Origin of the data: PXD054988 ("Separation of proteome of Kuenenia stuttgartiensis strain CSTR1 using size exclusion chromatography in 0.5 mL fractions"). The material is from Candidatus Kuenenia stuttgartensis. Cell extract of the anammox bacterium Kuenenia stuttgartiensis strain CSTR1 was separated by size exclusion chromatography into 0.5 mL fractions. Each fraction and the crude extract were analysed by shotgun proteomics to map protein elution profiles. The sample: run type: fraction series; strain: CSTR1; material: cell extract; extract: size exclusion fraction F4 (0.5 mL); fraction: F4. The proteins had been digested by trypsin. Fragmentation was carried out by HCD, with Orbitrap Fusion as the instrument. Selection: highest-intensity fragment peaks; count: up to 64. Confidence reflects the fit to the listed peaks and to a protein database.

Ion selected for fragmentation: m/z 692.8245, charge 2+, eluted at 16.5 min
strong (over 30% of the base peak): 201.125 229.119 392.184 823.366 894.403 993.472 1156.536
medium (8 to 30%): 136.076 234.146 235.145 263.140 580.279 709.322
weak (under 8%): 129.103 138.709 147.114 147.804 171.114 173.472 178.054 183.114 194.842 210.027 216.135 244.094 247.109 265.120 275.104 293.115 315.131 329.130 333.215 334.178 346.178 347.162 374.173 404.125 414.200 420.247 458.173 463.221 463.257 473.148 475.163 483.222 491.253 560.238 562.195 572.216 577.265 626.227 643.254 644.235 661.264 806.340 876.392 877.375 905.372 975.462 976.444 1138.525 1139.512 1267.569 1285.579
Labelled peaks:
| m/z | ion |
|---|---|
| 147.11 | y1+ +K |
| 234.15 | y2+ +S |
| 333.22 | y3+ +V |
| 420.25 | y4+ +S |
| 580.28 | y5+ +C[Carbamidomethyl] |
| 709.32 | y6+ +E |
| 823.37 | y7+ +N |
| 894.40 | y8+ +A |
| 993.47 | y9+ +V |
| 1156.54 | y10+ +Y |
| 1285.58 | y11+ +E |
| 229.12 | b2+ +VE |
| 392.18 | b3+ +Y |
| 491.25 | b4+ +V |
| 129.10 | y1-H2O+ |
| 216.14 | y2-H2O+ |
| 806.34 | y7-NH3+ |
| 876.39 | y8-H2O+ |
| 877.38 | y8-NH3+ |
| 975.46 | y9-H2O+ |
| 976.44 | y9-NH3+ |
| 1138.53 | y10-H2O+ |
| 1139.51 | y10-NH3+ |
| 1267.57 | y11-H2O+ |
| 374.17 | b3-H2O+ |
| 201.13 | a2+ |
| 463.26 | a4+ |
| 171.11 | internal VA |
| 235.15 | internal YV-CO |
| 244.09 | internal NE |
| 263.14 | internal YV |
| 265.12 | internal EY-CO |
| 275.10 | internal EY-H2O |
| 293.12 | internal EY |
| 315.13 | internal ANE |
| 334.18 | internal YVA |
| 404.13 | internal NEC[Carbamidomethyl] |
| 414.20 | internal VANE |
| 463.22 | internal EYVA |
| 475.16 | internal ANEC[Carbamidomethyl] |
| 136.08 | immonium Y |
Hits:
* VEYVANEC[Carbamidomethyl]SVSK (99%)
Modified residues: carbamidomethylation on C8
Chemical formula: C58H93N15O22S
Monoisotopic mass: 1383.6340 Da
Precursor error: +0.3 ppm
Explained intensity: 93%
Bonds covered: 11 of 11
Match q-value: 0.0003
Protein match: DNA-binding protein HU-alpha (hup, Q1Q4Q2)
Protein positions: 7-18
Measured neutral mass: 1383.634 Da
Order not shown by the fragments: none